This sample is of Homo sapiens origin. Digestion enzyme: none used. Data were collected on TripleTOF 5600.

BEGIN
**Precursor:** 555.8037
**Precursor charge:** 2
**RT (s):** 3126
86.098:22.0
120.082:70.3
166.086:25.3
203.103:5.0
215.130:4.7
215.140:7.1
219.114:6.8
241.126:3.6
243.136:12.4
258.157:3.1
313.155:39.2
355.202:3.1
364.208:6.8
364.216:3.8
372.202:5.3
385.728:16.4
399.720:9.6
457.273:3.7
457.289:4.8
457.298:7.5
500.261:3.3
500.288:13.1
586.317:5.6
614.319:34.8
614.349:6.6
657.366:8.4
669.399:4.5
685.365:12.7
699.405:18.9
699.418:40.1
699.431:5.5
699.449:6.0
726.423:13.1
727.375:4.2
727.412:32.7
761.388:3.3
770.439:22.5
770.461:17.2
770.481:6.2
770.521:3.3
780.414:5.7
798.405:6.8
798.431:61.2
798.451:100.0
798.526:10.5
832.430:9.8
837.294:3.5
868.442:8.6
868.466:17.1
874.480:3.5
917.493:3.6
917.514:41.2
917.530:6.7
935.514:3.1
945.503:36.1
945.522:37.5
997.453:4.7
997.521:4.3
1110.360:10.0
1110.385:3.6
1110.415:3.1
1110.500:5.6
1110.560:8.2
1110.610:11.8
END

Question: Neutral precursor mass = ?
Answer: 1109.593 Da; that is (m/z − 1.00728) times 2.

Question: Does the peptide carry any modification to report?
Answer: Negative.

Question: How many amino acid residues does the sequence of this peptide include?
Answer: A total of 9 residues.

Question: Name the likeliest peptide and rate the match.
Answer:
* LETRNIAFF: 0.99

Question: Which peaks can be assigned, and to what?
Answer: 166.086 (y1 +F) | 313.155 (y2 +F) | 868.466 (y7) | 997.521 (y8 +E) | 243.136 (b2 +LE) | 500.288 (b4 +TR) | 614.319 (b5 +N) | 727.412 (b6 +I) | 364.208 (b6++) | 798.451 (b7 +A) | 399.720 (b7++) | 945.522 (b8 +F) | 355.202 (b6-H2O++) | 215.140 (a2) | 699.418 (a6) | 219.114 (internal AF) | 258.157 (internal TR) | 372.202 (internal TRN) | 86.098 (immonium L/I) | 120.082 (immonium F)

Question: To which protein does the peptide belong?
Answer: Sodium/potassium-transporting ATPase subunit alpha-1 (ATP1A1, P05023), residues 237 to 245; number of other genes with the same peptide: 1.

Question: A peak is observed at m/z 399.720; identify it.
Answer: The m/z 399.720 peak is b7++, meaning the first 7 residues (LETRNIA), charge 2+.

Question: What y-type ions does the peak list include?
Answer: y1, y2, y7 and y8.